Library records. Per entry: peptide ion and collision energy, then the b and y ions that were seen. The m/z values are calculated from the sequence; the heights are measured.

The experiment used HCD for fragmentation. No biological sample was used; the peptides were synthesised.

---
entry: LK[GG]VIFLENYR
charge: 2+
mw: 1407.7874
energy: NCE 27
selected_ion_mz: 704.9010
mz: [175.119, 338.182, 356.229, 452.225, 455.298, 568.382, 581.268, 648.359, 694.352, 715.450, 828.534, 841.420, 954.504, 957.577, 1053.573, 1295.711]
i: [2, 2, 26, 7, 33, 15, 13, 21, 19, 7, 4, 52, 67, 3, 100, 1]
annotation: ["y1", "y2", "b2", "y3", "b3", "b4", "y4", "y9++", "y5", "b5", "b6", "y6", "y7", "b7", "y8", "y9"]

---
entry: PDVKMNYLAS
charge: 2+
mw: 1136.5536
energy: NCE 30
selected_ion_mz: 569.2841
mz: [106.050, 177.087, 213.087, 290.171, 312.155, 343.171, 424.702, 440.250, 453.234, 481.244, 516.763, 571.291, 685.334, 826.413, 848.397, 925.481, 961.481, 1032.518, 1040.508]
i: [33, 100, 62, 5, 32, 3, 70, 18, 2, 50, 20, 11, 21, 8, 97, 12, 56, 8, 14]
annotation: ["y1", "y2", "b2", "y3", "b3", "b6++", "b7++", "b4", "y4", "b8++", "b9++", "b5", "b6", "y7", "b7", "y8", "b8", "b9", "y9"]

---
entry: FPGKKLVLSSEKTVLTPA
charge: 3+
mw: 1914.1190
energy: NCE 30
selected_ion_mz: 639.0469
mz: [187.108, 245.128, 288.155, 430.245, 442.292, 558.340, 657.893, 671.424, 708.417, 743.448, 757.951, 770.492, 814.493, 865.017, 883.576, 970.608, 1186.683]
i: [100, 2, 7, 2, 2, 2, 2, 2, 5, 1, 4, 4, 6, 21, 4, 1, 2]
annotation: ["y2", "b2", "y3", "b4", "b8++", "b5", "b12++", "b6", "b13++", "y14++", "b14++", "b7", "b15++", "b16++", "b8", "b9", "b11"]

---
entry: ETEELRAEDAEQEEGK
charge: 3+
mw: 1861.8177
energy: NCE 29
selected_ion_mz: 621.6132
mz: [147.113, 204.134, 231.098, 295.643, 333.177, 395.682, 462.219, 590.278, 631.286, 687.828, 701.310, 719.321, 752.350, 790.358, 816.871, 867.395, 905.385, 1034.427, 1073.475, 1105.464]
i: [8, 30, 25, 4, 15, 2, 20, 41, 69, 88, 12, 36, 93, 32, 100, 24, 33, 6, 2, 6]
annotation: ["y1", "y2", "b2", "y5++", "y3", "y7++", "y4", "y5", "y11++", "y12++", "b12++", "y6", "y13++", "y7", "y14++", "y15++", "y8", "y9", "b9", "y10"]

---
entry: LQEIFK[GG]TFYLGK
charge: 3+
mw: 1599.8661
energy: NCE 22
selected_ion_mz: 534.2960
mz: [147.113, 204.134, 240.644, 242.150, 314.179, 317.218, 364.703, 371.193, 437.245, 480.282, 484.277, 485.771, 487.769, 559.306, 561.303, 615.848, 627.350, 631.345, 680.369, 727.888, 728.398, 744.398, 873.483, 970.536, 974.531, 1117.604]
i: [5, 33, 2, 80, 5, 18, 6, 35, 17, 52, 35, 48, 5, 54, 4, 25, 60, 27, 92, 3, 100, 46, 5, 9, 3, 5]
annotation: ["y1", "y2", "y4++", "b2", "y5++", "y3", "y6++", "b3", "b6++", "y4", "b4", "y7++", "b7++", "y8++", "b8++", "y9++", "y5", "b5", "y10++", "b11++", "y6", "y11++", "b6", "y7", "b7", "y8"]

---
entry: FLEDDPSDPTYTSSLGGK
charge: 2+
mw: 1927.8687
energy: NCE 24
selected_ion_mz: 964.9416
mz: [147.113, 204.134, 261.160, 374.240, 390.202, 461.272, 505.229, 505.761, 548.304, 620.256, 649.352, 655.317, 712.831, 717.309, 804.341, 812.415, 834.867, 891.407, 913.463, 919.368, 1010.515, 1117.468, 1125.542, 1212.574, 1280.532, 1309.627, 1381.579, 1424.654, 1539.681, 1668.724]
i: [2, 5, 67, 6, 22, 9, 19, 1, 15, 74, 26, 25, 7, 4, 5, 11, 16, 5, 4, 35, 100, 2, 14, 12, 5, 100, 2, 15, 16, 12]
annotation: ["y1", "y2", "b2", "y4", "b3", "y5", "b4", "y10++", "y6", "b5", "y7", "y13++", "y14++", "b6", "b7", "y8", "y16++", "y17++", "y9", "b8", "y10", "b10", "y11", "y12", "b11", "y13", "b12", "y14", "y15", "y16"]

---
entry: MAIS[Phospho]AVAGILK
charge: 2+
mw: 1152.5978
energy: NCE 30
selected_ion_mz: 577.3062
mz: [147.113, 203.085, 260.197, 316.169, 430.302, 476.267, 501.340, 600.408, 671.445, 838.443, 951.527, 1022.565]
i: [28, 100, 35, 10, 25, 27, 60, 41, 28, 91, 16, 20]
annotation: ["y1", "b2", "y2", "b3", "y4", "y9++", "y5", "y6", "y7", "y8", "y9", "y10"]

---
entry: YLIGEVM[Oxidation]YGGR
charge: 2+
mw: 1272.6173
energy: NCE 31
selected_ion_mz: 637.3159
mz: [175.119, 232.140, 277.155, 289.162, 349.668, 390.239, 442.700, 447.260, 452.225, 499.242, 555.784, 599.261, 698.329, 827.372, 884.393, 997.477, 1110.561]
i: [2, 2, 82, 8, 3, 2, 2, 1, 12, 15, 1, 18, 24, 13, 100, 63, 5]
annotation: ["y1", "y2", "b2", "y3", "y6++", "b3", "y8++", "b4", "y4", "y9++", "y10++", "y5", "y6", "y7", "y8", "y9", "y10"]

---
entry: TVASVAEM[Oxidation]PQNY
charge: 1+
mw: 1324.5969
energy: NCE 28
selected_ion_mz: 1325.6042
mz: [272.160, 296.124, 359.193, 424.183, 458.261, 521.235, 529.298, 658.341, 668.271, 797.313, 805.376, 868.351, 967.419, 1030.487, 1054.451, 1125.488, 1144.530]
i: [1, 3, 3, 3, 4, 100, 5, 16, 27, 2, 18, 5, 2, 3, 3, 1, 2]
annotation: ["b3", "y2", "b4", "y3", "b5", "y4", "b6", "b7", "y5", "y6", "b8", "y7", "y8", "b10", "y9", "y10", "b11"]